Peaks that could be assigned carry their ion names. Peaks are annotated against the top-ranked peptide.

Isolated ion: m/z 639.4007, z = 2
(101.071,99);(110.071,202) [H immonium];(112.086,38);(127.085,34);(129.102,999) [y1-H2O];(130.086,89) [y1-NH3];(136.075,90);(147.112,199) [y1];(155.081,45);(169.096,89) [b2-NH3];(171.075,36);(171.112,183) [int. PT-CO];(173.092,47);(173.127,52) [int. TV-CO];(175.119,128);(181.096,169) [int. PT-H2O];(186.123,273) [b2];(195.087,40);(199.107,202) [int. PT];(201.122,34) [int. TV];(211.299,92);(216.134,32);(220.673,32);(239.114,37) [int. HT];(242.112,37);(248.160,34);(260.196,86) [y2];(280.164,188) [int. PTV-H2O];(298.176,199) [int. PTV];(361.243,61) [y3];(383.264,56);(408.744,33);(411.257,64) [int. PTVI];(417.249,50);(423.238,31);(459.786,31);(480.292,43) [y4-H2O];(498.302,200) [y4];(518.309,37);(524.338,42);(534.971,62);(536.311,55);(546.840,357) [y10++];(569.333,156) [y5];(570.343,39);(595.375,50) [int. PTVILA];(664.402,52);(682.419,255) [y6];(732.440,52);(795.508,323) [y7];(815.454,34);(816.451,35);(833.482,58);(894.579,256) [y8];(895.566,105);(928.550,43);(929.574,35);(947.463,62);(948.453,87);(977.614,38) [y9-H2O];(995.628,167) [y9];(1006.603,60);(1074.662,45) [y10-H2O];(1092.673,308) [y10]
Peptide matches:
1. GKPTVILAHTIK 0.99
Modifications: none; Formula: C59H104N16O15; Error: +0.1 ppm; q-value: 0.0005; Neutral mass: 1276.787 Da

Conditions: The protease here was trypsin. Acquisition was done on Q Exactive HF-X.